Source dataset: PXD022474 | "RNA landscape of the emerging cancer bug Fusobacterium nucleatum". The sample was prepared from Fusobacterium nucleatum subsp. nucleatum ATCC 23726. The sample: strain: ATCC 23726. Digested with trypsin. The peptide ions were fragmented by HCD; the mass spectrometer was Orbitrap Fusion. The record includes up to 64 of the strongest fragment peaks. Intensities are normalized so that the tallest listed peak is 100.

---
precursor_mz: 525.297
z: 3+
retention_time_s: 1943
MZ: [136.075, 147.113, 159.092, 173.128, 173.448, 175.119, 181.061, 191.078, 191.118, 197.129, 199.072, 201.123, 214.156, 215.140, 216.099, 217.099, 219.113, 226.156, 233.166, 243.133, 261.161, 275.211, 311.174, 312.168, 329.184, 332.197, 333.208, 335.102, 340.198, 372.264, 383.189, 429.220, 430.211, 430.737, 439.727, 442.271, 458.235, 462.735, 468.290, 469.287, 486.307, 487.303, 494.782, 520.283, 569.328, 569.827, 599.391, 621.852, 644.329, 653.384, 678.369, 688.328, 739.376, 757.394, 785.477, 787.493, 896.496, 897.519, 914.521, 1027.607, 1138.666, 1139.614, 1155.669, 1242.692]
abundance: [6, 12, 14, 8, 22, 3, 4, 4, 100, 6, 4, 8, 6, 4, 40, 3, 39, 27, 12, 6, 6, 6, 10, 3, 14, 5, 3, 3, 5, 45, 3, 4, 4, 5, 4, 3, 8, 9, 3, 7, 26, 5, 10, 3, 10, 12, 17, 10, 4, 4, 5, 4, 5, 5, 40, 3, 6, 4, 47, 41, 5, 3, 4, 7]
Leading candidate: AFLSQIEWLNPKK (very high)
Mods: none; Explained intensity: 77%; Backbone bonds with an ion: 11 of 12; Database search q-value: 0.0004; Source protein: Uncharacterized protein (HMPREF0397_0003, D5R9W8); Organism: Fusobacterium nucleatum
Ion assignments:
mz,ion
147.113,y1
159.092,W immonium
173.128,internal LS-CO
191.118,a2
201.123,internal LS
216.099,internal SQ
219.113,b2
226.156,internal PK
233.166,internal FL-CO
261.161,internal FL
275.211,y2
311.174,internal LSQ-H2O
329.184,internal LSQ
332.197,b3
340.198,internal NPK
372.264,y3
429.220,internal IEW
442.271,internal LSQI
469.287,y4-NH3
486.307,y4
569.328,y9-H2O²⁺
569.827,y9-NH3²⁺
599.391,y5
621.852,y10²⁺
785.477,y6
896.496,y7-H2O
914.521,y7
1027.607,y8
1155.669,y9
1242.692,y10